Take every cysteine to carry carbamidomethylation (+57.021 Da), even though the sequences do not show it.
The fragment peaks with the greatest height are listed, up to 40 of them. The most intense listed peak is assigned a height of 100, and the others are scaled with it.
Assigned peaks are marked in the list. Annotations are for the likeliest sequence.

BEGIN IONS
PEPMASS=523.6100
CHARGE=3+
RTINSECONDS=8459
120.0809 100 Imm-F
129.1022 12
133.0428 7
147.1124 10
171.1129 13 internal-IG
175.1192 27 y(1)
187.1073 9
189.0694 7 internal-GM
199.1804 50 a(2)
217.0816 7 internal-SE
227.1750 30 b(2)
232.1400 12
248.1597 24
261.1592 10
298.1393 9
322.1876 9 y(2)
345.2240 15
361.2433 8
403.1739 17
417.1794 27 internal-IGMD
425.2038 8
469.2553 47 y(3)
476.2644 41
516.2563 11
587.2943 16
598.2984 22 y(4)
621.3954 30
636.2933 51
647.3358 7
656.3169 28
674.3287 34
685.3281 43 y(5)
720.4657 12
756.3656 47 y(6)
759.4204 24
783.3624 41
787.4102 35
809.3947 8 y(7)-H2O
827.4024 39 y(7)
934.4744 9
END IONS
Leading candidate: IIIGMDVAASEFFR
Reliability: 99%
Other contenders: none found
Modified residues: none; Explained intensity: 50%; Cleavages seen: 8 of 13; Neutral mass: 1567.808 Da; Order taken from the database: I3-V7

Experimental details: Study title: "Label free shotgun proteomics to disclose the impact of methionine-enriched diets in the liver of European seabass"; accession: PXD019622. Sample organism: Dicentrarchus labrax. Sample conditions: material: liver; time: 85 days of feeding. Cleaved with trypsin. MS used: Q Exactive.